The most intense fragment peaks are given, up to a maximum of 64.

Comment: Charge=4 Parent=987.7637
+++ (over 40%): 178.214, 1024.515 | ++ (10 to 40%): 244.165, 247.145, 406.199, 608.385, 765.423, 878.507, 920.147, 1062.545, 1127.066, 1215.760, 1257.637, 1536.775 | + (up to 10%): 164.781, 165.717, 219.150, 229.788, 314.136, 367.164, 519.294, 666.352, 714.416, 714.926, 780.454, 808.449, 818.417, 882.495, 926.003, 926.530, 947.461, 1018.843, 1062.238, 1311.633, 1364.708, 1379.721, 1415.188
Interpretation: VFLYELLPESPFFLEC[+57.0215]NSFTSPDPHK[+114.0429]GLVLLPK
Chance of being right: 0.90
Modified residues: carbamidomethylation on C16 and a diglycine remnant of ubiquitin on K26 | Chemical formula: C187H279N41O51S | Calculated mass: 3947.0219 Da | Precursor mass error: +1.0 ppm | Explained intensity: 38% | Protein: Coronin-7 (CORO7, P57737) | Taxon: Homo sapiens | Measured neutral mass: 3947.026 Da | Residues the ladder does not order: V1-F2, L3-L6, P8-L14, C16-F19, T20-S21, P22-D23, P24-L31, P32-K33
Ion assignments: 244.165 [y2], 1215.760 [y10], 608.385 [y10^2], 714.416 [y12^2], 808.449 [y14^2], 1062.545 [y18^2], 1127.066 [y19^2], 247.145 [b2], 765.423 [b6], 878.507 [b7], 219.150 [a2], 314.136 [int PES], 406.199 [int LYE]

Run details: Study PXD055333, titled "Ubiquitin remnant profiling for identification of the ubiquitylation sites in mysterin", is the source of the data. Biological source: Homo sapiens. Recorded for this sample: strain: HEK293T; material: cells; genotype: mysterin RING finger and ATPase mutant (H4014N/K2426A/K2775A) overexpression; extract: K-ε-GG ubiquitin remnant peptide enrichment. The protein sample was treated with trypsin for digestion. Tandem mass spectra were obtained on Orbitrap Fusion Lumos by means of HCD fragmentation.